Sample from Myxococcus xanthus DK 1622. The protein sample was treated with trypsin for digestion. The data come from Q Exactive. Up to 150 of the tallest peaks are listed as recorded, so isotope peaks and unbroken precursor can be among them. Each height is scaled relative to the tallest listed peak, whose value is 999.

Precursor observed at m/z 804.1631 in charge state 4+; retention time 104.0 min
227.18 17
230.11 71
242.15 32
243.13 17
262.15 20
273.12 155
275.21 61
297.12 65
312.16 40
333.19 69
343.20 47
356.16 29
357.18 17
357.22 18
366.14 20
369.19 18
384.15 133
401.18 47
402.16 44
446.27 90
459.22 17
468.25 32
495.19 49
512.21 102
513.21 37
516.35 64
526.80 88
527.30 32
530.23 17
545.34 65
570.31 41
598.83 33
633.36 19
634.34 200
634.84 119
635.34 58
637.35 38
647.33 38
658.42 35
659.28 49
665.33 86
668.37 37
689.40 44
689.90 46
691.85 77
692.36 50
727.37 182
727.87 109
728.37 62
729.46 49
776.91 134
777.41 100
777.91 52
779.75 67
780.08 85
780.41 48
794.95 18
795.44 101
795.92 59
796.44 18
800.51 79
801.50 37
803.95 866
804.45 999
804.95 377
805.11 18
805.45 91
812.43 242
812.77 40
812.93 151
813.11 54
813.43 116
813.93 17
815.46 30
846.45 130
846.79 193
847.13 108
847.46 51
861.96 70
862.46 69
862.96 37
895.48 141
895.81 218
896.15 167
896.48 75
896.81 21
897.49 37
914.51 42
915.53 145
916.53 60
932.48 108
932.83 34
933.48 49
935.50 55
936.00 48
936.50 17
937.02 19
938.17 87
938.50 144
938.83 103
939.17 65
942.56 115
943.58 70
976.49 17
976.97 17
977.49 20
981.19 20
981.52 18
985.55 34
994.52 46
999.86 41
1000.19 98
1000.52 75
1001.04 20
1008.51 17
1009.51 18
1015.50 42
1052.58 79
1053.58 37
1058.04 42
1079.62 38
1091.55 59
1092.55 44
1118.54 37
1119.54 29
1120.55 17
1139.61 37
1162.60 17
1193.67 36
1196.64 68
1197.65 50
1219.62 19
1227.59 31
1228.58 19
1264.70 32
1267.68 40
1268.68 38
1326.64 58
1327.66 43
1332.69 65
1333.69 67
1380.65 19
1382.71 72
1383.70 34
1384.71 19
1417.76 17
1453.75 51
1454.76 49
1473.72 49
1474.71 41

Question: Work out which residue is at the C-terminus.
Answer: R (arginine).

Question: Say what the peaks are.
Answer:
* 812.43 = y17^2
* 895.81 = y26^3 M+1
* 634.34 = y13^2
* 846.79 = y25^3 M+1
* 727.37 = y15^2
* 896.15 = y26^3 M+2
* 273.12 = int SGQ
* 812.93 = y17^2 M+1
* 915.53 = y9
* 938.50 = y27^3 M+1
* 895.48 = y26^3
* 776.91 = y16^2
* 384.15 = b4-18
* 846.45 = y25^3
* 634.84 = y13^2 M+1
* 813.43 = y17^2 M+2
* 727.87 = y15^2 M+1
* 847.13 = y25^3 M+2
* 938.83 = y27^3 M+2
* 512.21 = b5-18
* 777.41 = y16^2 M+1
* 1000.19 = y29^3 M+1
* 446.27 = y4
* 526.80 = y10^2
* 938.17 = y27^3
* 780.08 = y23^3 M+1
* 1052.58 = y10
* 691.85 = y14^2
* 896.48 = y26^3 M+3
* 1000.52 = y29^3 M+2
* 1382.71 = y14
* 861.96 = y18^2
* 333.19 = y3
* 862.46 = y18^2 M+1
* 1196.64 = y12
* 779.75 = y23^3
* 1333.69 = y26-18^2
* 545.34 = y5
* 939.17 = y27^3 M+3
* 728.37 = y15^2 M+2
* 916.53 = y9 M+1
* 1326.64 = b12-18
* 635.34 = y13^2 M+2
* 935.50 = y19^2
* 813.11 = y24^3 M+1
* 777.91 = y16^2 M+2
* 847.46 = y25^3 M+3
* 1453.75 = y15
* 692.36 = y14^2 M+1
* 1197.65 = y12 M+1
* 1473.72 = b13-18
* 659.28 = b6-18
* 1454.76 = y15 M+1
* 729.46 = y7
* 936.00 = y19^2 M+1
* 780.41 = y23^3 M+2
* 401.18 = int SGQQ
* 402.16 = b4
* 1327.66 = b12-18 M+1
* 1015.50 = b9-18
* 999.86 = y29^3
* 570.31 = y11^2
* 1267.68 = y13
* 312.16 = int PDV
* 812.77 = y24^3
* 1268.68 = y13 M+1
* 513.21 = b5-18 M+1
* 1053.58 = y10 M+1
* 1139.61 = y11
* 862.96 = y18^2 M+2
* 658.42 = y6
* 1383.70 = y14 M+1
* 598.83 = y12^2
* 527.30 = y10^2 M+1
* 242.15 = int AVA
* 1227.59 = b11-18
* 262.15 = y2
* 1384.71 = y14 M+2
* 1009.51 = b19^2
* 357.22 = int TVR
* 369.19 = int RPD
* 357.18 = int AVAD
* 936.50 = y19^2 M+2
* 813.93 = y17^2 M+3
* 530.23 = b5
* 459.22 = int PDVF

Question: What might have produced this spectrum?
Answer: {"ESGQQFTVRPDVFVAVADAGSHDAALVLASR": "99%"}